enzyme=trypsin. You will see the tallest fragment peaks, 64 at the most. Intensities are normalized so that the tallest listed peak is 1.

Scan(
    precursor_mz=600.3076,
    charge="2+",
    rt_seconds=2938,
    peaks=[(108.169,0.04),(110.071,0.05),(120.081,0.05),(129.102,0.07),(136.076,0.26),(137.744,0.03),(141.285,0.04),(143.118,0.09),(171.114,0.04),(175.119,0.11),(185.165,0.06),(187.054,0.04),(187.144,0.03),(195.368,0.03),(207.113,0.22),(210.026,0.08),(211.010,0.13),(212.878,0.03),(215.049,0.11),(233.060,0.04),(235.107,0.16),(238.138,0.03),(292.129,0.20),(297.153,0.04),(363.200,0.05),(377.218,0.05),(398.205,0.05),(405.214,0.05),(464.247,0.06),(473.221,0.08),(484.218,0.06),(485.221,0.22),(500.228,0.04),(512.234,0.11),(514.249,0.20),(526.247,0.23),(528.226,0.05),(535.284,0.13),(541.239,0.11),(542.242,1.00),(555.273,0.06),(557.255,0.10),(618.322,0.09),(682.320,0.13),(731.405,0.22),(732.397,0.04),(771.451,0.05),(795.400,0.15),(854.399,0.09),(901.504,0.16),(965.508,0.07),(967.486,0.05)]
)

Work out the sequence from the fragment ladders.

For precursor m/z 600.3076 and charge 2+: neutral mass 1198.601 Da.

y series (read from the C-terminus; start 19.018, water plus a proton):
y1 175.119: +156.101 = R
y3 363.200: +188.081 = possibly G + M, or S + T (order not shown)
y4 464.247: +101.047 = T
y5 535.284: +71.037 = A
y6 682.320: +147.036 = M(+15.99)
y7 795.400: +113.080 = L/I
y9 965.508: +170.108 = possibly A + V, or G + L/I (order not shown)
The last y ion falls 234.10 short of MH+, which corresponds to possibly A + Y, or F + S, or H + P (order not shown)

Starting from a proton (1.007), the b series reads from the N-terminus:
b2 235.107: +234.100 = possibly A + Y, or F + S, or H + P (order not shown)
b3 292.129: +57.022 = G
b4 405.214: +113.085 = L/I

These singly charged ions give only part of the sequence: <234.100>GLLM[Oxidation]AT<188.081>R. Any L could be I.

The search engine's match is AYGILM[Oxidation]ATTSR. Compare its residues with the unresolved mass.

AY accounts for the 234.100 gap (calc. 234.100).
TS accounts for the 188.081 gap (calc. 188.080).
The whole peptide comes to 1198.602 Da, against 1198.601 measured.

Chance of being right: 99%
Annotated peaks: immonium Y 136.076; y1 175.119; a2 207.113; b2 235.107; b3 292.129; y3 363.200; a4 377.218; y7++ 398.205; b4 405.214; y4 464.247; y5 535.284; y6-CH4SO 618.322; y6 682.320; y7-CH4SO 731.405; y7 795.400; y9 965.508